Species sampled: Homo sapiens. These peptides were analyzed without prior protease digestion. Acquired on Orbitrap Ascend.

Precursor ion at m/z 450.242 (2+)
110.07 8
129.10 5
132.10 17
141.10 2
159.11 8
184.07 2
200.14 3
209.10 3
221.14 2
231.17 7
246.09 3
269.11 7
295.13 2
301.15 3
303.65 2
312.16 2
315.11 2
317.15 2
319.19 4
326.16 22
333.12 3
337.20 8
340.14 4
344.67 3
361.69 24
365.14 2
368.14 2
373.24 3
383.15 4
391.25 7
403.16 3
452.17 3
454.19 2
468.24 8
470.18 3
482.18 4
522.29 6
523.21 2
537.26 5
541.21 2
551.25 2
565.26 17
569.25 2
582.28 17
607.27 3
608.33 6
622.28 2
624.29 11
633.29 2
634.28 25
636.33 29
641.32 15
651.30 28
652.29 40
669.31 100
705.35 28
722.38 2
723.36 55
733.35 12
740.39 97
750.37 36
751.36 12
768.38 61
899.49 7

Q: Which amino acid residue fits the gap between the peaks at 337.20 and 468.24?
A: Subtraction gives 131.04, which matches the residue mass of methionine (M) (131.04).

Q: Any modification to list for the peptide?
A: Negative.

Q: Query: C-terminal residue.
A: Leucine or isoleucine (L/I)

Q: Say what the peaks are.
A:
| m/z | ion |
|---|---|
| 132.10 | y(1) |
| 231.17 | y(2) |
| 200.14 | b(2) |
| 337.20 | b(3) |
| 468.24 | b(4) |
| 582.28 | b(5) |
| 669.31 | b(6) |
| 768.38 | b(7) |
| 319.19 | b(3)-H2O |
| 565.26 | b(5)-NH3 |
| 651.30 | b(6)-H2O |
| 652.29 | b(6)-NH3 |
| 326.16 | b(6)-H2O++ |
| 750.37 | b(7)-H2O |
| 751.36 | b(7)-NH3 |
| 641.32 | a(6) |
| 740.39 | a(7) |
| 209.10 | int AH |
| 246.09 | int MN |
| 269.11 | int HM |
| 301.15 | int NSV |
| 315.11 | int MNS-H2O |
| 333.12 | int MNS |
| 340.14 | int AHM |
| 383.15 | int HMN |
| 454.19 | int AHMN |
| 470.18 | int HMNS |
| 110.07 | imm(H) |

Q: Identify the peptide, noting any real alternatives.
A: KAHMNSVL (very high)